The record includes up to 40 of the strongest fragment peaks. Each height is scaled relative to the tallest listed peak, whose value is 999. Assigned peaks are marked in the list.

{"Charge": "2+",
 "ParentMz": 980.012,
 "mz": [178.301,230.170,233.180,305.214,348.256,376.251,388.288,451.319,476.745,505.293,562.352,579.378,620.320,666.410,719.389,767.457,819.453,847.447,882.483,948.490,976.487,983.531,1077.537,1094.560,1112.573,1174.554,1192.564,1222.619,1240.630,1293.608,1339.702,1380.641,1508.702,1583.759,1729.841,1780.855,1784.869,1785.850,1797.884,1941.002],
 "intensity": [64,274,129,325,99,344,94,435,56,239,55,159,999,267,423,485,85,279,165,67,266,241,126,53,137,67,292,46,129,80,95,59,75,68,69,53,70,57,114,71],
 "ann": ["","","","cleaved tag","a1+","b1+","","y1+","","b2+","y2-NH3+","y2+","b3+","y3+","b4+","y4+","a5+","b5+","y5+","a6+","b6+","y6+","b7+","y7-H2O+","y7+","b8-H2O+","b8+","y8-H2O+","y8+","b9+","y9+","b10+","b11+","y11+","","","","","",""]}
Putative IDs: {"[+304.2071]-AEDVQETDTSQK[+304.2071]": 0.99}
Modifications: a TMTpro tag on the N-terminus and a TMTpro tag on K12
Calculated mass: 1958.0090 Da
Bond coverage: 11 of 11
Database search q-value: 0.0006
Neutral mass: 1958.009 Da
Residues the ladder does not order: none

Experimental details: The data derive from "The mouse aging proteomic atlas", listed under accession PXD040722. The sample analysed here came from Mus musculus. Experimental condition: strain: C57BL/6J; genotype: wild type; mixed in run: ages 6, 15, 24 and 30 months. The protein sample was treated with trypsin for digestion. Instrument: Orbitrap Fusion Lumos.